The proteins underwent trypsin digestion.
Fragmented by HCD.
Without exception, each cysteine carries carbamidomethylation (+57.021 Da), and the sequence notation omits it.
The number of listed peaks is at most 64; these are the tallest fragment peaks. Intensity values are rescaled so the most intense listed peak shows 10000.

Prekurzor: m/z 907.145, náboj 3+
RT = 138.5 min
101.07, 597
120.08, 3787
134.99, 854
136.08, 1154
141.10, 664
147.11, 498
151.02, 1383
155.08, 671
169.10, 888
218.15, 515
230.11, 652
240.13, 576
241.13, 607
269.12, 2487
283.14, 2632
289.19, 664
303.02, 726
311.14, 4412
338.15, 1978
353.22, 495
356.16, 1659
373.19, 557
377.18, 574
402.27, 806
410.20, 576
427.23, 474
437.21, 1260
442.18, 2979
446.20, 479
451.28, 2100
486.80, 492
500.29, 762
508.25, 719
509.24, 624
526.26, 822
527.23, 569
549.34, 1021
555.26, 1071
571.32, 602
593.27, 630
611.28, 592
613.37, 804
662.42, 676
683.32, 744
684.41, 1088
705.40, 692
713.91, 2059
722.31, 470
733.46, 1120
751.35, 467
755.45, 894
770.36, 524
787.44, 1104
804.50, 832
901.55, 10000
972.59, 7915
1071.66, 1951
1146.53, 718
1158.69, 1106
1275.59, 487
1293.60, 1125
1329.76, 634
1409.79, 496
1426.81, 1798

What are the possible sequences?
FYMIQSFTQFPGNSVAPAALFLAAK
P(correct): 0.99
Close rivals: none close

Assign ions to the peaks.
Q immonium = 101.07, F immonium = 120.08, Y immonium = 136.08, int AP-CO = 141.10, y1 = 147.11, int PG = 155.08, int AP = 169.10, y2 = 218.15, int TQ = 230.11, int APA = 240.13, int PGN = 269.12, a2 = 283.14, y3 = 289.19, b2 = 311.14, int PAAL = 353.22, int PGNS = 356.16, int MIQ = 373.19, int FTQ = 377.18, y4 = 402.27, b3 = 442.18, y9++ = 451.28, y10++ = 486.80, int PAALF = 500.29, int PGNSVA = 526.26, y5 = 549.34, b4 = 555.26, int PAALFL = 613.37, y6 = 662.42, b5 = 683.32, y15-NH3++ = 705.40, y15++ = 713.91, y7 = 733.46, b6 = 770.36, y16++ = 787.44, y8 = 804.50, y9 = 901.55, y10 = 972.59, y11 = 1071.66, b9 = 1146.53, y12 = 1158.69, b10-H2O = 1275.59, b10 = 1293.60, y14 = 1329.76, y15-NH3 = 1409.79, y15 = 1426.81

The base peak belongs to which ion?
That's y9 at m/z 901.55, in other words the last 9 residues (PAALFLAAK), charge 1+.